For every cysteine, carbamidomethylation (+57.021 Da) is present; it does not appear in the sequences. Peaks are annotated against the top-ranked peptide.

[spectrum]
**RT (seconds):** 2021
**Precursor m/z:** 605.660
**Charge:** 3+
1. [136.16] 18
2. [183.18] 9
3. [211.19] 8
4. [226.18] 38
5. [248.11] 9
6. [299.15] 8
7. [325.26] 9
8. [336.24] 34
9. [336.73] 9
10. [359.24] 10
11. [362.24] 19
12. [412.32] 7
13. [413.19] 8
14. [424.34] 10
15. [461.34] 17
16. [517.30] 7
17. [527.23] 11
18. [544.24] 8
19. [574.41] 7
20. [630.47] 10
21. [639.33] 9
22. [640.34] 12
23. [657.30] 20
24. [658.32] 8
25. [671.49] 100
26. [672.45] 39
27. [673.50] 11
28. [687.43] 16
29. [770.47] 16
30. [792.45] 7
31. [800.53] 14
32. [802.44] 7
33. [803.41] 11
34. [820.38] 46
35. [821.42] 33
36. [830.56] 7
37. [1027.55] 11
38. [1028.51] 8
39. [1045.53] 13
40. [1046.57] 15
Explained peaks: 362.24 (y3 +NTK), 461.34 (y4 +V), 574.41 (y5 +I), 671.49 (y6 +P), 336.24 (y6^2), 770.47 (y7 +V), 413.19 (b3 +QHF), 544.24 (b4 +M), 657.30 (b5 +L), 820.38 (b6 +Y), 1045.53 (b8 +PQ), 527.23 (b4-NH3), 639.33 (b5-H2O), 640.34 (b5-NH3), 802.44 (b6-H2O), 803.41 (b6-NH3), 1027.55 (b8-H2O), 792.45 (a6), 248.11 (y2 or b2-H2O), 136.16 (imm. Y), 658.32 (b5 iso1), 672.45 (y6 iso1), 1028.51 (b8-H2O iso1)
Candidate peptides:
1. QHFMLYPQVPIVNTK (99%)
Intensity explained: 66%; Species: Nitrosopumilus maritimus

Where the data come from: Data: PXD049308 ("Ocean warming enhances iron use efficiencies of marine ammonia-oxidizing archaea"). Origin (species): Nitrosopumilus maritimus SCM1. Sample details: strain: SCM1; material: whole cells; medium: trace metal clean medium with 1 mM ammonia. The protease here was trypsin. Tandem mass spectra were obtained on Orbitrap Fusion. Expect fragment mass errors of up to 0.5 m/z.